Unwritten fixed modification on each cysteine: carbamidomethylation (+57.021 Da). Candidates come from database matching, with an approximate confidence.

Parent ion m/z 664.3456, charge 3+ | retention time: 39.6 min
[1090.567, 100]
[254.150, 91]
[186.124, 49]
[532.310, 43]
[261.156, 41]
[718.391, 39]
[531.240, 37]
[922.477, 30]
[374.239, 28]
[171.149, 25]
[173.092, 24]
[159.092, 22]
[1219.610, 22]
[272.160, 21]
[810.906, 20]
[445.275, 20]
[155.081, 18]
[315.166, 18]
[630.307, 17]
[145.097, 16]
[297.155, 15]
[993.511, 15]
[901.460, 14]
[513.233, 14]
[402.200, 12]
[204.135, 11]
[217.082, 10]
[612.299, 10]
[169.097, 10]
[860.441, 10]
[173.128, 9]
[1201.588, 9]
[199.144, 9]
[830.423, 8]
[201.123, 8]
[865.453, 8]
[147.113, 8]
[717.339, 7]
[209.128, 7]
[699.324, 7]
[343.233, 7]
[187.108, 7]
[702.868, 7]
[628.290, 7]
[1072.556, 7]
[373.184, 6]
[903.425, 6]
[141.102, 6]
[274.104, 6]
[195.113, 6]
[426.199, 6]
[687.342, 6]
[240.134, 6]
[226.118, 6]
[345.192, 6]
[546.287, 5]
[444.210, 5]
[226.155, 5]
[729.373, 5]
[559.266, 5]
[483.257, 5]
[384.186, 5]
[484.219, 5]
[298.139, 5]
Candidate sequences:
1) ATVVSEGKEPAGFWSALGGK, very strong, 99%
Calculated monoisotopic mass: 1990.0160 Da; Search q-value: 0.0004; Precursor neutral mass: 1990.015 Da; Residues whose order the peaks leave open: A1-T2, S5-E6, G7-K8
Identified fragments: 1090.567 (y11); 254.150 (b3-H2O); 186.124 (y2-H2O); 532.310 (y6); 261.156 (y3); 718.391 (y7); 922.477 (y9); 374.239 (y4); 171.149 (internal VV-CO); 173.092 (b2); 159.092 (imm W); 1219.610 (y12); 272.160 (b3); 810.906 (y16++); 445.275 (y5); 155.081 (b2-H2O); 315.166 (internal EGK); 145.097 (a2); 297.155 (internal EGK-H2O); 993.511 (y10); 901.460 (b9); 402.200 (internal SEGK); 204.135 (y2); 217.082 (internal SE); 169.097 (internal PA); 860.441 (y17++); 173.128 (internal TV-CO); 1201.588 (y12-H2O); 199.144 (internal VV); 201.123 (internal TV); 865.453 (y8); 147.113 (y1); 187.108 (y2-NH3); 702.868 (y14++); 1072.556 (y11-H2O); 373.184 (internal PAGF); 141.102 (internal PA-CO); 274.104 (internal SEG); 226.118 (internal PAG); 444.210 (internal EGKE); 559.266 (internal PAGFW); 298.139 (internal EPA)

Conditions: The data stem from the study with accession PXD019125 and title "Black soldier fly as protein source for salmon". The sample was prepared from Salmo salar. The study tested how diets with graded levels of black soldier fly larvae meal or paste, replacing part of the protein of a fishmeal and plant protein control diet, affect gut health, immune response and the skin mucus proteome of pre-smolt Atlantic salmon. Seven diets (two controls, three larvae meal levels, two larvae paste levels) were fed to triplicate tanks for seven weeks, and skin mucus from three fish per diet was analysed by label-free proteomics. Recorded for this sample: material: skin mucus; time: 7 weeks of feeding. Protease: trypsin. The measurements used Q Exactive as the mass spectrometer and HCD for fragmentation.